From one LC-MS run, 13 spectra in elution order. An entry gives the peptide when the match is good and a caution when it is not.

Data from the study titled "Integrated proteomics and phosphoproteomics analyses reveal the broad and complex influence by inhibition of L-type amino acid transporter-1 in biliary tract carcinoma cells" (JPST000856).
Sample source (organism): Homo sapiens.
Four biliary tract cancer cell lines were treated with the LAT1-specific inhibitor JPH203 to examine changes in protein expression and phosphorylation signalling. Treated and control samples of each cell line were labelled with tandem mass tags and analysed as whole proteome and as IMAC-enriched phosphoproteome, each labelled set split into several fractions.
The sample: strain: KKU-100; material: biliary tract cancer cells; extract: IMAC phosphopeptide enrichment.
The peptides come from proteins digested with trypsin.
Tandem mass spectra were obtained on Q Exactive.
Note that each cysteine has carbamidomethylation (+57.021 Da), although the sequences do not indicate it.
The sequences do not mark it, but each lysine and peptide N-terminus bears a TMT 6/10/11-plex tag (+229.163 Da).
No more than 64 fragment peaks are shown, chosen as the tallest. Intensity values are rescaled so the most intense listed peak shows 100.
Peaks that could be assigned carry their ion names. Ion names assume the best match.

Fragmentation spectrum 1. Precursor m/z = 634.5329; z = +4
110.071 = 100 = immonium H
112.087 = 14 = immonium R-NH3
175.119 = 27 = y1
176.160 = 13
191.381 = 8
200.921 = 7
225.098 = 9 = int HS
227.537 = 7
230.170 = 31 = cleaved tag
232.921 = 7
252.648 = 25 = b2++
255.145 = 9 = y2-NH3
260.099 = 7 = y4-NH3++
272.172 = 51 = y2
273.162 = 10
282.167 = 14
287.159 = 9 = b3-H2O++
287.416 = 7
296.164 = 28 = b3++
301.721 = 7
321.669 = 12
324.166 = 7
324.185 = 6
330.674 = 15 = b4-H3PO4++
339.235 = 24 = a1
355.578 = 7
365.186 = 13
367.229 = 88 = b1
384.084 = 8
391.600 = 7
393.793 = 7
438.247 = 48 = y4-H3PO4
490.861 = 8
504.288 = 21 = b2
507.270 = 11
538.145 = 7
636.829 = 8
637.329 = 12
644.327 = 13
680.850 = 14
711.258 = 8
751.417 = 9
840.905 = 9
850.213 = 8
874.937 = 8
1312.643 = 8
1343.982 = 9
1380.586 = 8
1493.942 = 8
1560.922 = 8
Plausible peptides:
#1 HHSS[+79.9663]SSQSGSSIQRHSPS[+79.9663]PR	less likely, 35%
#2 HHSSSSQSGSSIQRHS[+79.9663]PS[+79.9663]PR	less likely, 20%
#3 HHS[+79.9663]SSSQSGSSIQRHSPS[+79.9663]PR	less likely, 10%
Localization is not certain.
Observed mass: 2534.102 Da

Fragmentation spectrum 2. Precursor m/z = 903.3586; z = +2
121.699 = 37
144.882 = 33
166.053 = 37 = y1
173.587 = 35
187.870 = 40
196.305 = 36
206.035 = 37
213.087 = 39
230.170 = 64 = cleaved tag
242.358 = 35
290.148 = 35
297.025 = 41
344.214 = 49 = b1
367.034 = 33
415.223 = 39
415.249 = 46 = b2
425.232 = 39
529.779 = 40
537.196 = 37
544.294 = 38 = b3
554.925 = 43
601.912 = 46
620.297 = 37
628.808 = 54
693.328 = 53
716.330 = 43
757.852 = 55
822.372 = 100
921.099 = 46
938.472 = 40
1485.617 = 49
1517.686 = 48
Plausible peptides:
#1 NAEREQES[+79.9663]EEEM[+15.9949]	highly likely, 90%
Mods: phosphorylation on S8 and oxidation on M12; Elemental formula: C64[13C]4H110N18[15N]O34PS; Calculated mass: 1804.7025 Da; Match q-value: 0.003; Protein: Transmembrane protein 45A (TMEM45A, Q9NWC5); Observed mass: 1804.703 Da

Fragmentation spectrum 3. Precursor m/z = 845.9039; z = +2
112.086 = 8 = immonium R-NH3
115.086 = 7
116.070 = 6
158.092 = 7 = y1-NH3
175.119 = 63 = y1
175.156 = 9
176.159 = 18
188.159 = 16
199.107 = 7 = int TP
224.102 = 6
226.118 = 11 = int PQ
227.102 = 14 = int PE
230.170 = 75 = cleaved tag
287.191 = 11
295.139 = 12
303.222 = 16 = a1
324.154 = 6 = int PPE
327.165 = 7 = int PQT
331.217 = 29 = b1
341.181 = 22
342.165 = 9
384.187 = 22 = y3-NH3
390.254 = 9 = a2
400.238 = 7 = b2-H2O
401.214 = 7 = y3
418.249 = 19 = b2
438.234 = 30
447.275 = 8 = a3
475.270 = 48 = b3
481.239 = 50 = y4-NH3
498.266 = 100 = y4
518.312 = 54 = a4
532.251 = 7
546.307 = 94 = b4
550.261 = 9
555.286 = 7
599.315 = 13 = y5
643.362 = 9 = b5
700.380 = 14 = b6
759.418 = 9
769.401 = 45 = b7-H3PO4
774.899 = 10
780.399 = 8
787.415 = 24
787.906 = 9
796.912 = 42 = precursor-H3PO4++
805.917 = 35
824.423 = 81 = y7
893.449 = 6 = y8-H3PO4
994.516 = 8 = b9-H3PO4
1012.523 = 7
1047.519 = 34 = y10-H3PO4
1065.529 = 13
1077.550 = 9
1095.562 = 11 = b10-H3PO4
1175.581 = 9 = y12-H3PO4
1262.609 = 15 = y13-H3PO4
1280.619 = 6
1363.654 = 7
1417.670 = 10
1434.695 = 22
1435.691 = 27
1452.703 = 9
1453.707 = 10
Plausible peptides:
#1 TSGAPGS[+79.9663]PQTPPER	highly likely, 95%
Mods: phosphorylation on S7; Elemental formula: C65[13C]4H113N19[15N]O27P; Calculated mass: 1689.7926 Da; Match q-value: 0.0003; Protein: Protein HEXIM2 (HEXIM2, Q96MH2); Observed mass: 1689.793 Da

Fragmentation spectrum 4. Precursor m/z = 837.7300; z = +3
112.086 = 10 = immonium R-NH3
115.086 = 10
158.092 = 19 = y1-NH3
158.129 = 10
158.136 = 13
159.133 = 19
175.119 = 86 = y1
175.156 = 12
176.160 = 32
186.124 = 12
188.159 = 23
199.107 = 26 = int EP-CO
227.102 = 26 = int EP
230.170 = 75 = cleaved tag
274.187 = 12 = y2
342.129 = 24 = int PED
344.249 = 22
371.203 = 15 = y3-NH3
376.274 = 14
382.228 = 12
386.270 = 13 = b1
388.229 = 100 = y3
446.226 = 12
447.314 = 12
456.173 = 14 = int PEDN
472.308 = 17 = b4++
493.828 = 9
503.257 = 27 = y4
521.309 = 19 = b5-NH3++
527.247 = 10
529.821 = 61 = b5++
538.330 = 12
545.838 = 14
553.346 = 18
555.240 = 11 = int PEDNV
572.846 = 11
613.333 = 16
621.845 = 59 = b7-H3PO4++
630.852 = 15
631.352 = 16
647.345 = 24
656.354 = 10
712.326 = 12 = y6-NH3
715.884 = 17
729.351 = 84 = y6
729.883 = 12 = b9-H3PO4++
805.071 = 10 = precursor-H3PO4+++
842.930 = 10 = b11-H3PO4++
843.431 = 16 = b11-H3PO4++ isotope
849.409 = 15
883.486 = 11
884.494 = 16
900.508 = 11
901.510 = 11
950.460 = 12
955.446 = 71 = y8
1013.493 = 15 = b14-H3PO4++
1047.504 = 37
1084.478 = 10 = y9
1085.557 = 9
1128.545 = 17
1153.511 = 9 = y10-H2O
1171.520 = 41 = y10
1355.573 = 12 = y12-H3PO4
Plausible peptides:
#1 RKAEDS[+79.9663]DSEPEPEDNVR	highly likely, 90%
#2 RKAEDSDS[+79.9663]EPEPEDNVR	less likely, 5%
Localization is not certain.
Mods: phosphorylation on S6; Elemental formula: C94[13C]8H166N27[15N]2O42P; Calculated mass: 2510.1692 Da; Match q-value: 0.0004; Protein: 5'-3' exoribonuclease 2 (XRN2, Q9H0D6); Observed mass: 2510.168 Da

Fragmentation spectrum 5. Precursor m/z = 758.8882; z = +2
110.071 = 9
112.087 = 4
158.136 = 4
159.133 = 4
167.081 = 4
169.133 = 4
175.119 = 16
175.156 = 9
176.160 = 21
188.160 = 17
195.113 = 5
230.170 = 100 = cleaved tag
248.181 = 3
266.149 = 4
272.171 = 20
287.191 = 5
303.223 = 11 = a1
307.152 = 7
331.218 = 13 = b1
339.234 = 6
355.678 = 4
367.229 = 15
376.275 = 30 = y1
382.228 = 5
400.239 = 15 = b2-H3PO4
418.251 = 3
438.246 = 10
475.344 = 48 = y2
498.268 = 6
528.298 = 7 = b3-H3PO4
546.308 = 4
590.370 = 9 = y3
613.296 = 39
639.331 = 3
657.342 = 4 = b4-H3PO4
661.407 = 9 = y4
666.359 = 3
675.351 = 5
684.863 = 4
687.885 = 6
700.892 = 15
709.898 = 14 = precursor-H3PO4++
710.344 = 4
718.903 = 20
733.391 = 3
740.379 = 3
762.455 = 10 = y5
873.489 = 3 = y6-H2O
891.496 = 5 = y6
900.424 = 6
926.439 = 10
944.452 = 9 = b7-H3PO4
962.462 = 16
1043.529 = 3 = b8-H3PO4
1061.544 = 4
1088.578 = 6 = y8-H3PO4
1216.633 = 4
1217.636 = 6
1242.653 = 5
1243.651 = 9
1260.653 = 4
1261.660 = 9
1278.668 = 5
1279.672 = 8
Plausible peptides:
#1 TS[+79.9663]QETADVK	more likely than not, 75%
#2 TSQET[+79.9663]ADVK	less likely, 25%
Localization is not certain.
Protein: Nuclear pore complex protein Nup93 (NUP93, Q8N1F7); Observed mass: 1515.762 Da

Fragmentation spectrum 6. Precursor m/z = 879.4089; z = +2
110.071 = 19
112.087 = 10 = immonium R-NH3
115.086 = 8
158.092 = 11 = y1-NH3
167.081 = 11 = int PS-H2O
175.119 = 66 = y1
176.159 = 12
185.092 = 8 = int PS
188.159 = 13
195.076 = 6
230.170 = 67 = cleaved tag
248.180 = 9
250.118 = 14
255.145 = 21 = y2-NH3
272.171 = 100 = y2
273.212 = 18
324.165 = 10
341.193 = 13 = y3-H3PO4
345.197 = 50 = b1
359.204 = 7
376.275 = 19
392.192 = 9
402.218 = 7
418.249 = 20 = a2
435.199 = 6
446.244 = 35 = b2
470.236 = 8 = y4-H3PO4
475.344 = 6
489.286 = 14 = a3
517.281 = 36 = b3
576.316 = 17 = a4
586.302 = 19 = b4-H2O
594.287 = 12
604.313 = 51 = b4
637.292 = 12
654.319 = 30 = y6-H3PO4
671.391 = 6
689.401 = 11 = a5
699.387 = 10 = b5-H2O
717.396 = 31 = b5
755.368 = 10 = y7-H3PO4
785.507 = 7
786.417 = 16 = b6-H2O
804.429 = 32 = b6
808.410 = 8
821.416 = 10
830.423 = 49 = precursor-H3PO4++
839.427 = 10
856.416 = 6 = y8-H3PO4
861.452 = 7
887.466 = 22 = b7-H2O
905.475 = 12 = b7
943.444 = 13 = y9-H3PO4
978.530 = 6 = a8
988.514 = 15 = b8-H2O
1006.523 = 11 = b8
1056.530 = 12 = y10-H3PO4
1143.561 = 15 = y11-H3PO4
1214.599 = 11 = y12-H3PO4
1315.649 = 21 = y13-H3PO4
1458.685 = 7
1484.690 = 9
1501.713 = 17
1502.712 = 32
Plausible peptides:
#1 DTASLSTTPSES[+79.9663]PR	highly likely, 90%
#2 DTASLSTTPS[+79.9663]ESPR	less likely, 10%
Localization is not certain.
Mods: phosphorylation on S12; Elemental formula: C66[13C]4H118N18[15N]O31P; Calculated mass: 1756.8083 Da; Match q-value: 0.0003; Protein: Gephyrin (GPHN, Q9NQX3); Observed mass: 1756.803 Da

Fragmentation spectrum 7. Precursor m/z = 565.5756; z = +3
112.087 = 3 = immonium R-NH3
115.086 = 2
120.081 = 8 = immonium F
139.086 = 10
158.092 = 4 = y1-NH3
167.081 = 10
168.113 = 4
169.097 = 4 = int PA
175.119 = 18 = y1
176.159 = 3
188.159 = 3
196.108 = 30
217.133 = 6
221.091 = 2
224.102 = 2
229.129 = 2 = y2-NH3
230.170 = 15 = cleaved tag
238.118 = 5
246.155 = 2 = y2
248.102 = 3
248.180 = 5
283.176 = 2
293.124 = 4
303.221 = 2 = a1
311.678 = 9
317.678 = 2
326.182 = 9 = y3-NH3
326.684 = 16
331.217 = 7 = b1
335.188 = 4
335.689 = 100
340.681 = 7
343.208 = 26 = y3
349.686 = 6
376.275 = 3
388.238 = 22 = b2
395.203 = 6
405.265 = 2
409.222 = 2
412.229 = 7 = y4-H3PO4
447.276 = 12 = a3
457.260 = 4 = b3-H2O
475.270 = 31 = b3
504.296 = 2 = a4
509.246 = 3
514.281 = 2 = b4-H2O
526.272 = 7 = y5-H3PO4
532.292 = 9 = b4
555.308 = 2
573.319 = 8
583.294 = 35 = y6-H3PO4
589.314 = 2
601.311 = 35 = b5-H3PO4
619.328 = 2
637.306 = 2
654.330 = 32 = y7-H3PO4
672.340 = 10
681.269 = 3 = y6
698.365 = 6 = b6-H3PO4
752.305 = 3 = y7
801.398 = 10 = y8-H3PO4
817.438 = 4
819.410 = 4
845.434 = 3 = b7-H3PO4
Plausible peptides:
#1 TGSGS[+79.9663]PFAGNS[+79.9663]PAR	almost certain, 99%
Mods: phosphorylation on S5 and phosphorylation on S11; Elemental formula: C62[13C]4H106N19[15N]O28P2; Calculated mass: 1693.7065 Da; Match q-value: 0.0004; Protein: Zinc finger CCCH domain-containing protein 4 (ZC3H4, Q9UPT8); Observed mass: 1693.705 Da

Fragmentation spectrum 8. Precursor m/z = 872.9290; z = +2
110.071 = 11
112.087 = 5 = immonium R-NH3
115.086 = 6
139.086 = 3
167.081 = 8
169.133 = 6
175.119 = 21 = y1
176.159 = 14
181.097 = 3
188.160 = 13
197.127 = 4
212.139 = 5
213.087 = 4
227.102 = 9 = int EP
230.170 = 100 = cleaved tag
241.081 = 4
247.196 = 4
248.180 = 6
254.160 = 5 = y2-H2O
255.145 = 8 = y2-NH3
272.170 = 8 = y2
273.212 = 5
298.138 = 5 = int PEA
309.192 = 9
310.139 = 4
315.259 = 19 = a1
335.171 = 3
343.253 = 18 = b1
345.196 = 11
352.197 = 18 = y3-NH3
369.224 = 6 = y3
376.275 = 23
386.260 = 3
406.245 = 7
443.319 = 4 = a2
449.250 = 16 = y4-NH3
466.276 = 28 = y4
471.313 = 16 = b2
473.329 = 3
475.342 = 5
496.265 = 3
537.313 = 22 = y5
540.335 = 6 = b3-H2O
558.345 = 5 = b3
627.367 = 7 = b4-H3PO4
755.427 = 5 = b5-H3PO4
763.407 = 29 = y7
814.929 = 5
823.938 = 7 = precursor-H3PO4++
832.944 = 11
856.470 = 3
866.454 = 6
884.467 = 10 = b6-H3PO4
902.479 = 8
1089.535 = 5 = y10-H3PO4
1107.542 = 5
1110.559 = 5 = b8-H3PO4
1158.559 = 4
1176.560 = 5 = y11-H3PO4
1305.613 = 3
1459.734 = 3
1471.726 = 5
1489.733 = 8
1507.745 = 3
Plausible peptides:
#1 LQSS[+79.9663]QEPEAPPPR	more likely than not, 65%
#2 LQS[+79.9663]SQEPEAPPPR	less likely, 30%
Localization is not certain.
Protein: Melanoma-associated antigen D2 (MAGED2, Q9UNF1); Observed mass: 1743.843 Da

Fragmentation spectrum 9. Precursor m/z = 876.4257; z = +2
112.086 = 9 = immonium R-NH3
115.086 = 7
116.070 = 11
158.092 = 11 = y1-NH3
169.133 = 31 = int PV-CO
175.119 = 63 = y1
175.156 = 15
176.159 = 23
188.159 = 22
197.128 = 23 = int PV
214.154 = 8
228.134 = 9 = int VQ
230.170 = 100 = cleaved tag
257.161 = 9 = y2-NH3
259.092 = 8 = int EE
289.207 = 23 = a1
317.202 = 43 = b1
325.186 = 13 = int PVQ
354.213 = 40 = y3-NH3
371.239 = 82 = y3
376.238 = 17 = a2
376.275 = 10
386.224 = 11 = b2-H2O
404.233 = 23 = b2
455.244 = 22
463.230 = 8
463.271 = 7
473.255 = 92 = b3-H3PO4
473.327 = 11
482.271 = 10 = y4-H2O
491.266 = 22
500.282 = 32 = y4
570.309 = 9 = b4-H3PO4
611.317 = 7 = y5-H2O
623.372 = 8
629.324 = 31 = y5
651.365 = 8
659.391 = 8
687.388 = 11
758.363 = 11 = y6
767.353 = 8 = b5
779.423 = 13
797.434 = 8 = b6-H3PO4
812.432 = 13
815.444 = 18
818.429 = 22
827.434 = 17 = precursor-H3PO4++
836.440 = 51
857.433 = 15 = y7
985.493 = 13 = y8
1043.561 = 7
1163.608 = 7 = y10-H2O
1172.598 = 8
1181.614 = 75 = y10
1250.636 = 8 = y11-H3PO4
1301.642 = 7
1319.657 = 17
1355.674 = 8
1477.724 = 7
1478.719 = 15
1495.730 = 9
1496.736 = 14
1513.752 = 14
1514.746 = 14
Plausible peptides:
#1 SSS[+79.9663]PVQVEEEPVR	almost certain, 99%
Mods: phosphorylation on S3; Elemental formula: C68[13C]4H120N18[15N]O29P; Calculated mass: 1750.8342 Da; Protein: Phosphatase and actin regulator 4 (PHACTR4, Q8IZ21); Observed mass: 1750.837 Da

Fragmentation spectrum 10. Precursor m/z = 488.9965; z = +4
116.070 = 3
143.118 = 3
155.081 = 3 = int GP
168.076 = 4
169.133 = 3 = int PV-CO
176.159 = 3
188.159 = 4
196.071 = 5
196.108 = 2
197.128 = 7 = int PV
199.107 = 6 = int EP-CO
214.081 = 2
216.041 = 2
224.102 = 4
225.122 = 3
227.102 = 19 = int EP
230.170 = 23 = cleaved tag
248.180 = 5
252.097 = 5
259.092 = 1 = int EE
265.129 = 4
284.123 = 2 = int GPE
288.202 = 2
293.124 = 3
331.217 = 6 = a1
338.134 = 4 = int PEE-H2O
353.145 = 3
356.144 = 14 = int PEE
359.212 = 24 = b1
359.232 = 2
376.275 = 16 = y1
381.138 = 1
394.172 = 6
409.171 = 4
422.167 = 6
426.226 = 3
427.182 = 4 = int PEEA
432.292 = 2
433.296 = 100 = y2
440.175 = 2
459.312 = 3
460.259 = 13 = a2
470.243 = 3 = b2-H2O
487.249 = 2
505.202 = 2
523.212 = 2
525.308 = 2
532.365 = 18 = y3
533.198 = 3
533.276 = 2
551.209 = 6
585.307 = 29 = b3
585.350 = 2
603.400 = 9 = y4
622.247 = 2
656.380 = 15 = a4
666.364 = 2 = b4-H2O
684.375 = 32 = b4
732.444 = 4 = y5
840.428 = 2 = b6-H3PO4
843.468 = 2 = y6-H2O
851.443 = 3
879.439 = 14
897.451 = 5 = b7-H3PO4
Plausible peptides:
#1 EEPVSS[+79.9663]GPEEAVGK	more likely than not, 70%
#2 EEPVS[+79.9663]SGPEEAVGK	less likely, 30%
Localization is not certain.
Protein: Nucleolar protein 56 (NOP56, O00567); Observed mass: 1951.957 Da

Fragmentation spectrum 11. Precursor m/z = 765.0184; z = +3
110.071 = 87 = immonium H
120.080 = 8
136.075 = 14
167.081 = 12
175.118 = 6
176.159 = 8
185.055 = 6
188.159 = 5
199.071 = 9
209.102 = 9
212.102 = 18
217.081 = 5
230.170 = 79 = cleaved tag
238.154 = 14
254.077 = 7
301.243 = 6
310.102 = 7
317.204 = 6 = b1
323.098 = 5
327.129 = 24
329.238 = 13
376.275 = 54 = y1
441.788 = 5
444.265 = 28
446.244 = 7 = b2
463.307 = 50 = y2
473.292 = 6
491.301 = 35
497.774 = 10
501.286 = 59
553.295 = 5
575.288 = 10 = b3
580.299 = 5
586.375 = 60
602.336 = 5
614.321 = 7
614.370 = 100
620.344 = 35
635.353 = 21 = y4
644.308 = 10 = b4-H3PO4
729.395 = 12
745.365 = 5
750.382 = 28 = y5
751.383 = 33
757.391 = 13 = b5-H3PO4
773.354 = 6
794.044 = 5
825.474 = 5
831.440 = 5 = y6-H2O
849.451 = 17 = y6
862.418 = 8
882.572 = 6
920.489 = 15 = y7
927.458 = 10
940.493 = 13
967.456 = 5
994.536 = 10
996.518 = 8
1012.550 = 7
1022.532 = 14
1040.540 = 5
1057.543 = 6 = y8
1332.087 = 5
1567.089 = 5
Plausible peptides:
#1 SEES[+79.9663]LTS[+79.9663]LHAVDGDSK	about even, 55%
#2 SEES[+79.9663]LT[+79.9663]SLHAVDGDSK	less likely, 30%
#3 SEESLT[+79.9663]S[+79.9663]LHAVDGDSK	less likely, 10%
Localization is not certain.
Protein: Rho GTPase-activating protein 32 (ARHGAP32, A7KAX9); Observed mass: 2292.033 Da

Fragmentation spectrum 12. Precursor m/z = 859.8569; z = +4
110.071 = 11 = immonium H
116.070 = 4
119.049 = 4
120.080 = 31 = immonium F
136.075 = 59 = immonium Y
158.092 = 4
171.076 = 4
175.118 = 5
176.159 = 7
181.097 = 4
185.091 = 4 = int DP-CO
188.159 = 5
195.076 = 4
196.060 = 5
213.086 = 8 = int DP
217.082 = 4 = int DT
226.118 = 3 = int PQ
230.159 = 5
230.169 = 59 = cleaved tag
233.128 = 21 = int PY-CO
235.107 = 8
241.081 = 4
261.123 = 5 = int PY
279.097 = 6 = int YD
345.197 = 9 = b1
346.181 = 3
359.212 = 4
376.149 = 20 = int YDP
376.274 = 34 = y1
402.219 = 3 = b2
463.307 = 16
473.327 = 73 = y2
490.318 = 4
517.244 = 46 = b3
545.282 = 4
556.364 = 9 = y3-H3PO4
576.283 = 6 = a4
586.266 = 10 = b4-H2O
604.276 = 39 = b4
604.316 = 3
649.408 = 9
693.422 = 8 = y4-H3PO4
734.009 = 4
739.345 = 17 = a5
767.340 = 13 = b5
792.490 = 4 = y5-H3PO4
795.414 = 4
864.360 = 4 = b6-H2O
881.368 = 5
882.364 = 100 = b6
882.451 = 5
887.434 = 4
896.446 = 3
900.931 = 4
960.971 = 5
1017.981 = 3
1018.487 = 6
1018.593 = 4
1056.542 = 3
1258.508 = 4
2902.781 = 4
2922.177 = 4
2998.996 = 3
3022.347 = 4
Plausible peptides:
#1 DGDSYDPYDFS[+79.9663]DTEEEM[+15.9949]PQVHT[+79.9663]PK	about even, 40%
#2 DGDSYDPYDFSDT[+79.9663]EEEM[+15.9949]PQVHT[+79.9663]PK	less likely, 25%
#3 DGDSYDPY[+79.9663]DFSDTEEEM[+15.9949]PQVHT[+79.9663]PK	less likely, 25%
Localization is not certain.
Protein: DNA replication licensing factor MCM3 (MCM3, P25205); Observed mass: 3435.398 Da

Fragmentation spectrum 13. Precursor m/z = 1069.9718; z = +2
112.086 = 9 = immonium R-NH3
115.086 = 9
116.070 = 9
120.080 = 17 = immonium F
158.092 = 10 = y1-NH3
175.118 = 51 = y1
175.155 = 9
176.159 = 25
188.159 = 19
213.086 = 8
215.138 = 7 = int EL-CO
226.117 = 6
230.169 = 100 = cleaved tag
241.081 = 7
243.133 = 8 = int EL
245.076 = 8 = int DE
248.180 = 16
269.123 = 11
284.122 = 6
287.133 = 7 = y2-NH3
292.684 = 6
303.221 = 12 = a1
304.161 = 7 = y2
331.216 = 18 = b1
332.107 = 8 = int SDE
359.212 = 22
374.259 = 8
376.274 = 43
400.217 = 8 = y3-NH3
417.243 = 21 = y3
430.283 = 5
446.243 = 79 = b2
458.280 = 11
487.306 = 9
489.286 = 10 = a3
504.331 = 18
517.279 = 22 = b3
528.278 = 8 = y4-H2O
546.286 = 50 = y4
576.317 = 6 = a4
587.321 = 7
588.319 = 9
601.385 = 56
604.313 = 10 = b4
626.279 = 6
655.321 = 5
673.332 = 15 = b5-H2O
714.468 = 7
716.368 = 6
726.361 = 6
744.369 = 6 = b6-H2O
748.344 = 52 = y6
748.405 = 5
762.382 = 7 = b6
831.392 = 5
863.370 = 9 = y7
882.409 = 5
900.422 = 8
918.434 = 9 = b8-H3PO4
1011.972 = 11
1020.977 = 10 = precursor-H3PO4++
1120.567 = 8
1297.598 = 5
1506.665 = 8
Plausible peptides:
#1 TDASSAS[+79.9663]SFLDSDELER	about even, 50%
#2 TDASS[+79.9663]ASSFLDSDELER	less likely, 25%
#3 TDASSASS[+79.9663]FLDSDELER	less likely, 20%
Localization is not certain.
Protein: RNA-binding protein 39 (RBM39, Q14498); Observed mass: 2137.929 Da